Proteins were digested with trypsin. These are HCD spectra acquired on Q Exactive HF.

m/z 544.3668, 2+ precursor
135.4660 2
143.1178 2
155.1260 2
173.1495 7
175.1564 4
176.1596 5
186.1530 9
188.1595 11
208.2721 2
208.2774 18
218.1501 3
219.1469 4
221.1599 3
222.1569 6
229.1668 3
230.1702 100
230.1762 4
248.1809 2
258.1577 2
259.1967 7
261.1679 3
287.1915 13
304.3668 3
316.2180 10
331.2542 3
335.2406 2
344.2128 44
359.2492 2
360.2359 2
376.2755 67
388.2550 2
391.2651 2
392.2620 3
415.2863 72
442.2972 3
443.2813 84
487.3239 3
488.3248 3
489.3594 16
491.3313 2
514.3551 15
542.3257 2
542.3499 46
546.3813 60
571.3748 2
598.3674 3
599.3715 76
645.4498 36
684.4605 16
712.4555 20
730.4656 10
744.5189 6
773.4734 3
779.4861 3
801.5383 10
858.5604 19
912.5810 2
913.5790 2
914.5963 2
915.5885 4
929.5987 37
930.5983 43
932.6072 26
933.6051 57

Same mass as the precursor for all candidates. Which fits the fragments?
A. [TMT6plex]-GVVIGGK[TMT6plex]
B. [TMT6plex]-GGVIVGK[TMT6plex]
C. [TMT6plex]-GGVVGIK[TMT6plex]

[TMT6plex]-GGVVGIK[TMT6plex] (C).

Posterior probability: 0.99
Interpreted peaks:
376.2755  y1 +K[TMT6plex]
489.3594  y2 +I
546.3813  y3 +G
645.4498  y4 +V
744.5189  y5 +V
801.5383  y6 +G
287.1915  b1 +[TMT6plex]-G
344.2128  b2 +G
443.2813  b3 +V
542.3499  b4 +V
599.3715  b5 +G
712.4555  b6 +I
359.2492  y1-17
259.1967  a1
316.2180  a2
415.2863  a3
514.3551  a4
571.3748  a5
684.4605  a6
230.1702  tag ion